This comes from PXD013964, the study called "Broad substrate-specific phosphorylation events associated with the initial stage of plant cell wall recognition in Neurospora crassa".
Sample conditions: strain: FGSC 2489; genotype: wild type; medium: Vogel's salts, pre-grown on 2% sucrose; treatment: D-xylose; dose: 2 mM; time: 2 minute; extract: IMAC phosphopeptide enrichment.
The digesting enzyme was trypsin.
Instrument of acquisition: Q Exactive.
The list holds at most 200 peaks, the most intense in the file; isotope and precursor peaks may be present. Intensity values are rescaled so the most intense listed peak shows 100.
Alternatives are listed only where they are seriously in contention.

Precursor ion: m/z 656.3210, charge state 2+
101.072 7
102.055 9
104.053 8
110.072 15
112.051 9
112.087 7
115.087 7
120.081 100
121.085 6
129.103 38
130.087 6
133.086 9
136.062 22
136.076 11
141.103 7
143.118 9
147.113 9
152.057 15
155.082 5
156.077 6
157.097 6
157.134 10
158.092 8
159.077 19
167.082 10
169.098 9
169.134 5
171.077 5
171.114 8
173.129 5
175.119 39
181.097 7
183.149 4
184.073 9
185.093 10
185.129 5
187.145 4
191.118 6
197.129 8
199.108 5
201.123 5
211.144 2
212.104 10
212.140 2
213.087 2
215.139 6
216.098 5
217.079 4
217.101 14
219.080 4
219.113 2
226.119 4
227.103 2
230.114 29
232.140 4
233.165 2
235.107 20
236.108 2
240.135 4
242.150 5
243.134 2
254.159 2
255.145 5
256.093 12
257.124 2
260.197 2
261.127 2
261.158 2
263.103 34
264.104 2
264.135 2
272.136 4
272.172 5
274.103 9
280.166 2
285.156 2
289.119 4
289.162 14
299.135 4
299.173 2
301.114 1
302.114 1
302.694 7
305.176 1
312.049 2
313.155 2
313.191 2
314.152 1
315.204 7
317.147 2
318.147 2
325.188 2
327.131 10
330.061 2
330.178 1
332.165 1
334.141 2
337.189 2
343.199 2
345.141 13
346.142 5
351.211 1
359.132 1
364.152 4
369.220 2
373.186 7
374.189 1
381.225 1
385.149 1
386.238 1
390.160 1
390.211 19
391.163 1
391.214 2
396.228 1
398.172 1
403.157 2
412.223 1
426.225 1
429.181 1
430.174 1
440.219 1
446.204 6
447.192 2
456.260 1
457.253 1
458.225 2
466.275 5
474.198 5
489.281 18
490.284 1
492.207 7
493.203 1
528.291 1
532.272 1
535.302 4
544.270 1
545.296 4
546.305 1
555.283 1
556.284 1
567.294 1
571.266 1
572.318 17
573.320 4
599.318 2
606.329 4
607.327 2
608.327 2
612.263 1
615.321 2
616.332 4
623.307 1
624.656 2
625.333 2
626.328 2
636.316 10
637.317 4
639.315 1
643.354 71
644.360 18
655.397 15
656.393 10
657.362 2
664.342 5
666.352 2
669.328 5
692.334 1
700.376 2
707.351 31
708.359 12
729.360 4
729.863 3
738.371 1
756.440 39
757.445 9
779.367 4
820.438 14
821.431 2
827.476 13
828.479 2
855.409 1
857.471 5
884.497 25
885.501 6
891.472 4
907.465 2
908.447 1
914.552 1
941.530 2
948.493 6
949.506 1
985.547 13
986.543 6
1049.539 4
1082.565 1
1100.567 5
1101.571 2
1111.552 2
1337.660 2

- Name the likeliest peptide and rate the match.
  FDTGAIAM[Oxidation]VTGGR
Posterior probability: 99%

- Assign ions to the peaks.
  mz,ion
120.08,imm(F)
643.35,y7-CH4SO
175.12,y1
756.44,y8-CH4SO
263.10,b2
707.35,y7
230.11,internal-TGA
884.50,y10-CH4SO
235.11,a2
390.21,y4
489.28,y5
644.36,y7-CH4SO isotope
572.32,y6-CH4SO
289.16,y3
820.44,y8
345.14,internal-DTGA
985.55,y11-CH4SO
827.48,y9-CH4SO
256.09,internal-DTG-H2O
708.36,y7 isotope
636.32,y6
212.10,internal-TGA-H2O
274.10,internal-DTG
757.45,y8-CH4SO isotope
158.09,y1-NH3
104.05,imm(M)
492.21,b5
373.19,y4-NH3
112.09,imm(R-NH3)
948.49,y10
986.54,y11-CH4SO isotope
885.50,y10-CH4SO isotope
121.09,imm(F) isotope
1100.57,y12-CH4SO
242.15,internal-GAI
216.10,internal-TGG
346.14,internal-DTGA isotope
474.20,b5-H2O
364.15,b3
637.32,y6 isotope
891.47,y9
573.32,y6-CH4SO isotope
272.14,y3-NH3
1049.54,y11
232.14,y2
264.10,b2 isotope
828.48,y9-CH4SO isotope
403.16,b4-H2O
391.21,y4 isotope
236.11,a2 isotope
318.15,internal-AM[Oxidation]V
343.20,internal-TGAI
1101.57,y12-CH4SO isotope
490.28,y5 isotope
332.17,internal-IAM[Oxidation]
374.19,y4-NH3 isotope

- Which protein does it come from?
  40S ribosomal protein S4 (NCU02181, Q7SE03), residues 175 to 187.

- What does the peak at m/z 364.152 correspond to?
  m/z 364.152 = b3; the first 3 residues (FDT), charge 1+.